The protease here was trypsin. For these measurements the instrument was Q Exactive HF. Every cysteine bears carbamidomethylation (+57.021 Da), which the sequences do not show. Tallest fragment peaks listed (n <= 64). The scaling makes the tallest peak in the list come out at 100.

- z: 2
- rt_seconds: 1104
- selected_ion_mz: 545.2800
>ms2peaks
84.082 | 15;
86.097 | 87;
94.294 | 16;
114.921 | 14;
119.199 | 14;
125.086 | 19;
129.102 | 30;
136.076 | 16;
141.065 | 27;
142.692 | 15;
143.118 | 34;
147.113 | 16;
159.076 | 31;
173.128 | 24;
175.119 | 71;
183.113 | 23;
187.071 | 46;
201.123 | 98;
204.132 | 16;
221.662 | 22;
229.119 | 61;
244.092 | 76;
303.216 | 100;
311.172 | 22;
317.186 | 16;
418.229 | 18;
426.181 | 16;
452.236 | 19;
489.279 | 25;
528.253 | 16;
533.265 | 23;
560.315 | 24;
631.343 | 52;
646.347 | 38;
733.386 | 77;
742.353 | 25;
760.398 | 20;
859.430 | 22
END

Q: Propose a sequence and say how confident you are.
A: ADGLSLDDKR
Assignment confidence: 0.99
Also possible: none found

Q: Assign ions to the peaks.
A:
imm. K-NH3 84.08
imm. L/I 86.10
a2 159.08
int. LS-CO 173.13
y1 175.12
int. LS-H2O 183.11
b2 187.07
int. LS 201.12
int. LD 229.12
b3 244.09
y2 303.22
y4 533.27
y5 646.35
y6 733.39

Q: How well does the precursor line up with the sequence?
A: theoretical_mz=545.2804; error=-0.7 ppm.

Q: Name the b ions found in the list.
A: b2 and b3.

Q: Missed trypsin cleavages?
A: After K9; 1 in total.

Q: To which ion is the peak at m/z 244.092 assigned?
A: m/z: 244.092 | Ion: b3 | Description: the first 3 residues (ADG), charge 1+